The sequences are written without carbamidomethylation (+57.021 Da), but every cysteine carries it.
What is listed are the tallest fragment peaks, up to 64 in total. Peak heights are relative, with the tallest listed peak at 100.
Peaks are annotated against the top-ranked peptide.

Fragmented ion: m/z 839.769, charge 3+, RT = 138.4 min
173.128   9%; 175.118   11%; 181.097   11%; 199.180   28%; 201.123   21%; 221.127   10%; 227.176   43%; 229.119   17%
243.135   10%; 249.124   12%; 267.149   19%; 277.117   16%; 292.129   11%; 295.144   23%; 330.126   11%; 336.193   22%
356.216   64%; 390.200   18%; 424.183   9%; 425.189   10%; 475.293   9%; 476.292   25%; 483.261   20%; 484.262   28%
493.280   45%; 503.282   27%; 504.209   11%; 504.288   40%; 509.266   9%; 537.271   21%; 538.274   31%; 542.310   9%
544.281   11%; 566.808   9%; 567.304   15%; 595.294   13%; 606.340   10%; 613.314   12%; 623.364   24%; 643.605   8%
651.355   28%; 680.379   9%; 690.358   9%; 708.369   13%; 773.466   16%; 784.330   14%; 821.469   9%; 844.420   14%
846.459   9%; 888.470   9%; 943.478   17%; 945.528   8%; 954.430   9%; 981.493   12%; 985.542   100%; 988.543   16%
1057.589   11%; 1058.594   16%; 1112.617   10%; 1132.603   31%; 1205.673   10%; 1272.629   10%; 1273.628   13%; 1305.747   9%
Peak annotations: [(175.118, "y1"), (292.129, "b2"), (330.126, "VDD internal"), (484.262, "b4-H2O"), (493.280, "y8++"), (566.808, "y9++"), (623.364, "y10++"), (773.466, "y6"), (844.420, "b7"), (943.478, "b8"), (985.542, "y8"), (1132.603, "y9"), (1272.629, "b11"), (1273.628, "b11 M+1")]
Candidate sequences:
- YQPLDQVVVDDLFPDCVLLLR [0.90]
Modifications: only the fixed ones | Intensity explained: 29% | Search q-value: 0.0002

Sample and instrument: Derived from Cricetulus griseus. Experimental condition: strain: CHO-K1 (monoclonal antibody producing); material: cells; medium: SFM-II; treatment: temperature shift to 31 °C. The digestion used trypsin. Which instrument and fragmentation? Orbitrap Eclipse and HCD.